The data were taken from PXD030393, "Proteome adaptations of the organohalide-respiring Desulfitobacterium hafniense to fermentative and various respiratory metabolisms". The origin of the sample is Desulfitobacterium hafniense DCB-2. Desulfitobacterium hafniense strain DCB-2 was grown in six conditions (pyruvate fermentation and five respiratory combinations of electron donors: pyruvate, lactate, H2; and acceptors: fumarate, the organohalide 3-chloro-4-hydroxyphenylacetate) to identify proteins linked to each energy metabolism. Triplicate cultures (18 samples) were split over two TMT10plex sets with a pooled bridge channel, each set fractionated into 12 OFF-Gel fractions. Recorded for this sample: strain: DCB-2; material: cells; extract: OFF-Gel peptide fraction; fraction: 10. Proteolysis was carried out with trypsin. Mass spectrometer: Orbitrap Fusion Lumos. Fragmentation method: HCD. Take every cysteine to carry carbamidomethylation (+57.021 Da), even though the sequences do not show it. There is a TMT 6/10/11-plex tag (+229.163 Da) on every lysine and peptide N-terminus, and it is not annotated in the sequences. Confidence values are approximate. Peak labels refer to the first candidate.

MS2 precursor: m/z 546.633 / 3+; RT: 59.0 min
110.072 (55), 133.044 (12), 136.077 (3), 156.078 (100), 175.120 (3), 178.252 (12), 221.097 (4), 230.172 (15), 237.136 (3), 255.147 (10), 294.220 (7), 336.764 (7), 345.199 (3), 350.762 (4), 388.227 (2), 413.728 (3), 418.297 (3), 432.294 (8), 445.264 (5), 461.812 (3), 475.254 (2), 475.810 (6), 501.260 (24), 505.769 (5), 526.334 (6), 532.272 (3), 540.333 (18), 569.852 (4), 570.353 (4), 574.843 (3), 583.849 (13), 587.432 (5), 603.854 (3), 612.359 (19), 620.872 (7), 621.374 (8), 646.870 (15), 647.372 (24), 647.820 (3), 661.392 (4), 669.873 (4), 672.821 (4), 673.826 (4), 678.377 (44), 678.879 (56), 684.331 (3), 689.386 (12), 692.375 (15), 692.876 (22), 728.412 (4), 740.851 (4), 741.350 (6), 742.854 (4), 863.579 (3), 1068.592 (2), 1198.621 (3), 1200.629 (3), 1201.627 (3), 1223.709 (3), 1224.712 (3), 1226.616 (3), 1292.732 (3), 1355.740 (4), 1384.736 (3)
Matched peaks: y(1) 156.078 | imm(H) 110.072 | b(8) 2+ 13C 692.876 | b(7) 2+ 612.359 | b(5) 2+ 540.333 | b(8) 2+ 692.375 | cleaved tag 230.172 | b(6) 2+ 583.849 | imm(C(cam)) 133.044 | y(2) 255.147 | b(3) 2+ 432.294 | b(1) 2+ 294.220 | b(4) 2+ 475.810 | b(1) 587.432 | b(2) 2+ 350.762 | b(7) 13C 1224.712 | b(6)-H2O 2+ 574.843 | b(7) 1223.709 | imm(Y) 136.077 | b(3) 863.579 | y(2)-H2O 237.136
Sequences that fit:
* KIYSESGCVH, 0.99
Chemical formula: C66[13C]8H118N16[15N]2O21S | Monoisotopic mass: 1636.8649 Da | Matched intensity: 50% | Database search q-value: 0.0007 | From protein: Diguanylate cyclase and metal dependent phosphohydrolase (Dhaf_2264, B8FST4) | Protein positions: 710-719 | Protein's organism: Desulfitobacterium hafniense | Measured neutral mass: 1636.877 Da | Residues whose order the peaks leave open: none